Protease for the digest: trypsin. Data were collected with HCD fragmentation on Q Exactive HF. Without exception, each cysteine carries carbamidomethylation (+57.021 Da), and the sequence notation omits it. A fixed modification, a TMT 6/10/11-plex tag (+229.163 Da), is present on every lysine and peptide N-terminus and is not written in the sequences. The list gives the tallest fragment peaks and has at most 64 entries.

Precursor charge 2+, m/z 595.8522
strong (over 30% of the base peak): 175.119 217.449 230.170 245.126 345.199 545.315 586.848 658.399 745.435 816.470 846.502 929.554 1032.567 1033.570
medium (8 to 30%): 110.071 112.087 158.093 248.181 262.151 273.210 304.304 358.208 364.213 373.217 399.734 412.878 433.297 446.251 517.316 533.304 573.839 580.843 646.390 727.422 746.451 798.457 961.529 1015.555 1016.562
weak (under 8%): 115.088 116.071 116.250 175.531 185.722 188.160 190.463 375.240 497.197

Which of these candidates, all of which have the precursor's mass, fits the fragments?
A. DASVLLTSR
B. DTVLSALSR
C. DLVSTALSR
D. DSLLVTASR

It's B: DTVLSALSR. Count the b and y ions that match: 5 for A, 13 for B, 8 for C and 9 for D.

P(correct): 99%
Peak labels:
112.087,R-NH3 immonium
158.093,y1-NH3
175.119,y1
230.170,tag ion
245.126,y2-NH3
262.151,y2
345.199,b1
358.208,y3-NH3
375.240,y3
446.251,b2
517.316,a3
533.304,y5
545.315,b3
586.848,prec-H2O^2
646.390,y6
658.399,b4
727.422,b5-H2O
745.435,b5
798.457,b6-H2O
816.470,b6
846.502,y8
929.554,b7